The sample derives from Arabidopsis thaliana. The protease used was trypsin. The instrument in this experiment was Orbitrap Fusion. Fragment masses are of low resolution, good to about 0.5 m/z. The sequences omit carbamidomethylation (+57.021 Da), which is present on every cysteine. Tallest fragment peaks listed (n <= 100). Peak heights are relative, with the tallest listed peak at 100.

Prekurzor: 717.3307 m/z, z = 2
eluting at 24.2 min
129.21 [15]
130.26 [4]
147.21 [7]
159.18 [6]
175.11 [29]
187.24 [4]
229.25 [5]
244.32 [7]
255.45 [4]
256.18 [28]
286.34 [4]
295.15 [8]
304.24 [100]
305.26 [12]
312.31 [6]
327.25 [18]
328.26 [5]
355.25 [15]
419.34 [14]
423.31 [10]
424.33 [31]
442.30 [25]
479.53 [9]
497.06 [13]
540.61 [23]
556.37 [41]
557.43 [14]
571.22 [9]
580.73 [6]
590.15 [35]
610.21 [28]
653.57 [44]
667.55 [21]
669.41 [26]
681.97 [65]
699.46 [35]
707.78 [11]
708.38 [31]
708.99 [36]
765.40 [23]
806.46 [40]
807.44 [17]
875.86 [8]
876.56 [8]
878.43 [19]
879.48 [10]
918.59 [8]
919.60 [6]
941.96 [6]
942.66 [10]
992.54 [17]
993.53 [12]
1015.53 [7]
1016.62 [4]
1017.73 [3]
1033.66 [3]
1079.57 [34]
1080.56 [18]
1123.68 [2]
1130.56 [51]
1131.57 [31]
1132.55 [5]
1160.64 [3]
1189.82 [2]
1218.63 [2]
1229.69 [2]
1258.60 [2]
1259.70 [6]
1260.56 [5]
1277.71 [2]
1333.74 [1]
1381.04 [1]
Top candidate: [Delta:H(2)C(2)]-GGDVSWHIHDER (90%)
Theoretical neutral mass: 1432.6484 Da
Precursor error: -1.1 ppm
Matched intensity: 64%
Order not fixed by the main ion series: G1-D3
Assignments:
y2	304.24
b10	1130.56
y4	556.37
y6	806.46
y9^2+	590.15
y8	1079.57
prec-H2O^2+	708.38
b10 isotope	1131.57
b5-H2O	424.33
y1	175.11
b3	256.18
y5	669.41
b5	442.30
b7	765.40
y8^2+	540.61
b8	878.43
a4	327.25
y8 isotope	1080.56
y6 isotope	807.44
y7	992.54
b4	355.25
y3	419.34
y4 isotope	557.43
y7^2+	497.06
y7 isotope	993.53
b8 isotope	879.48
b9	1015.53
b11	1259.70
imm W	159.18
b11 isotope	1260.56
b9 isotope	1016.62
y2-H2O	286.34
y9-H2O	1160.64
y11-NH3	1333.74